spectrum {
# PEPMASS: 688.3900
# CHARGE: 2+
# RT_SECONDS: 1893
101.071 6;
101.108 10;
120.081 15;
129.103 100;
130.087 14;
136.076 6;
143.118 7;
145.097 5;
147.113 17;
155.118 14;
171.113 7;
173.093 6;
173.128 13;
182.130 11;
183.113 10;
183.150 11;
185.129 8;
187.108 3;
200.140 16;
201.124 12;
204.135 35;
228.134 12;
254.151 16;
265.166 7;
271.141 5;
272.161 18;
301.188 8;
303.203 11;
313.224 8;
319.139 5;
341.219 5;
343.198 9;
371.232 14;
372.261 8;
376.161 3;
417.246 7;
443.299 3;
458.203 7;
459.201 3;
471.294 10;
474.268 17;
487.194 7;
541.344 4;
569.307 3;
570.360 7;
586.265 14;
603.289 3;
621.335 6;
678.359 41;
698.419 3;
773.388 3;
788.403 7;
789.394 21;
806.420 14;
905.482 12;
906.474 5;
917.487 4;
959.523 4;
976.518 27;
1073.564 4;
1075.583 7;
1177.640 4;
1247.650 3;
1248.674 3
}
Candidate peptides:
1) KATVAVQGFGNVGK (firm, 99%)
Formula: C61H102N18O18 | Calculated monoisotopic mass: 1374.7619 Da | Backbone bonds with an ion: 12 of 13 | Order taken from the database: K1-A2
Ion assignments:
147.113	y1
204.135	y2
303.203	y3
417.246	y4
474.268	y5
621.335	y6
678.359	y7
806.420	y8
905.482	y9
976.518	y10
1075.583	y11
200.140	b2
301.188	b3
471.294	b5
570.360	b6
698.419	b7
959.523	b10
1073.564	b11
129.103	y1-H2O
130.087	y1-NH3
187.108	y2-NH3
789.394	y8-NH3
182.130	b2-H2O
183.113	b2-NH3
101.108	a1
443.299	a5
143.118	internal VA-CO
145.097	internal AT-CO
171.113	internal VA
173.093	internal AT
173.128	internal TV-CO
201.124	internal TV
228.134	internal VQ
254.151	internal ATV-H2O
271.141	internal GNV
272.161	internal ATV
319.139	internal FGN
343.198	internal ATVA
371.232	internal TVAV
376.161	internal GFGN
101.071	imm(Q)
120.081	imm(F)

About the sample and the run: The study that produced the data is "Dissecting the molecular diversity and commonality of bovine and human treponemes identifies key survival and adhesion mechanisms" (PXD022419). The sample: material: cell pellet. The digestion used trypsin. Spectrometer: Q Exactive.